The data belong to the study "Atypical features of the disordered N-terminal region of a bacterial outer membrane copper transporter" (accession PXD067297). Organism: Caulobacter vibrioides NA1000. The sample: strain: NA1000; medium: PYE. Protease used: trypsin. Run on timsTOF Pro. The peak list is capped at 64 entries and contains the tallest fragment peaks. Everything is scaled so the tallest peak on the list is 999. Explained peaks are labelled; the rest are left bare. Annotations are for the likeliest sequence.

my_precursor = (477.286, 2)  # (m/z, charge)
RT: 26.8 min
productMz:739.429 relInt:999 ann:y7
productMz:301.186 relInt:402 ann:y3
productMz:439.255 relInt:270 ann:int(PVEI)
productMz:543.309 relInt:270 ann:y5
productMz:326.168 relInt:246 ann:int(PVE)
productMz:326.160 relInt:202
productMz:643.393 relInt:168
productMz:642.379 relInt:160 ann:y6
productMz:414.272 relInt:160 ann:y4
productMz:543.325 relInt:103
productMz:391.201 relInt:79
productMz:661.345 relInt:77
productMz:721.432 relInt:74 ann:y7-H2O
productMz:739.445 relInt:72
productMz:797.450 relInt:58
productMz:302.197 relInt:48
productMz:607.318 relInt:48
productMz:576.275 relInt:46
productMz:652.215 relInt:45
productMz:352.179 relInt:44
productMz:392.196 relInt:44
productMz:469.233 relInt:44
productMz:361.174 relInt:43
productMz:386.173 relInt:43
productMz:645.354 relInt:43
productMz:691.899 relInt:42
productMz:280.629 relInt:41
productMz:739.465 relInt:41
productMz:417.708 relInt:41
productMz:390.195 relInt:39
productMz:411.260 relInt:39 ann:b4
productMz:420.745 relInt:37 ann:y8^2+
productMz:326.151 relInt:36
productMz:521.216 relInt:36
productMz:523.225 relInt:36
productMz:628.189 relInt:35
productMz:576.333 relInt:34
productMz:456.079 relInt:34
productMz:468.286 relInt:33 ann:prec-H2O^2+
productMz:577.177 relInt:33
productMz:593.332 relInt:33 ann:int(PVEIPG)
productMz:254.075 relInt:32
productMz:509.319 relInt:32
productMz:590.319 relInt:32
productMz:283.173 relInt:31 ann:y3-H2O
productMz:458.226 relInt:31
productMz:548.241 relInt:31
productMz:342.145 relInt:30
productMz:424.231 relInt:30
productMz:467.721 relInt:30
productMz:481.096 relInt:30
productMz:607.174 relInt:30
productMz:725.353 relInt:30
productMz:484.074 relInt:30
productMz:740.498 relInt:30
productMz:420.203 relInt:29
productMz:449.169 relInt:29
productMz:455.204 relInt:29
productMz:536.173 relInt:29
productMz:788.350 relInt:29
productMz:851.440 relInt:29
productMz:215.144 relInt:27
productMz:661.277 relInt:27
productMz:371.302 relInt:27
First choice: ITPVEIPGK, secure, 99%
Backbone bonds with an ion: 6 of 8
Observed mass: 952.557 Da
Termini: one end was not made by the enzyme